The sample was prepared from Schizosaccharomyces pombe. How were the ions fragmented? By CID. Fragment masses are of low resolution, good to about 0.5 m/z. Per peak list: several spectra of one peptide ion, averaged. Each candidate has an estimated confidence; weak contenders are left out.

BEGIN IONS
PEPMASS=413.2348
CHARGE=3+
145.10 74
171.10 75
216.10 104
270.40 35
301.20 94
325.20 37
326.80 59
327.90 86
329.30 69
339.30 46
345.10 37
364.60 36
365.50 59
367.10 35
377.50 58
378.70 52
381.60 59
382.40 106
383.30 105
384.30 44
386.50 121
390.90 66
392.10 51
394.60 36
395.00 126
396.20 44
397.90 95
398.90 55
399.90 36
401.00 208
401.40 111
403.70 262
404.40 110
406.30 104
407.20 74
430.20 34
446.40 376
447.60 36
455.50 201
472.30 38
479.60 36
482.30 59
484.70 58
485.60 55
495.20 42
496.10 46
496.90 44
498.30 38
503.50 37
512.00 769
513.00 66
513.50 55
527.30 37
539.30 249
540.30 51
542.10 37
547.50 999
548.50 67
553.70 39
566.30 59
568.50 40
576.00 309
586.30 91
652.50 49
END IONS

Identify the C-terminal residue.
The residue is lysine (K).

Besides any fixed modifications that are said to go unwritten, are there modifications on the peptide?
No, none to report.

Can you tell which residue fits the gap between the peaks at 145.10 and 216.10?
The residue mass of alanine (A) is 71.04, which matches the gap of 71.00.

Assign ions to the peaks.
{"383.30": "y3 +HVK", "482.30": "y4 +V", "539.30": "y5 +G", "652.50": "y6 +L", "455.50": "y8++ +EQ", "512.00": "y9++ +I", "547.50": "y10++ +A", "576.00": "y11++ +G", "145.10": "b2 +SG", "216.10": "b3 +A", "329.30": "b4 +I", "586.30": "b6 +EQ", "446.40": "y8-H2O++", "301.20": "a4", "540.30": "y5 iso1"}

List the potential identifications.
SGAIEQLGVHVK, 0.99

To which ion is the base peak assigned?
m/z 547.50 is identified as y10++, representing the last 10 residues (AIEQLGVHVK), charge 2+.

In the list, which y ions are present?
y3, y4, y5, y6, y8, y9, y10 and y11.

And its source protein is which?
Signal recognition particle receptor subunit alpha homolog (srp101, O43032), residues 383 to 394.

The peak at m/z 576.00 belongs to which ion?
Peak m/z 576.00 -> y11++: the last 11 residues (GAIEQLGVHVK), charge 2+.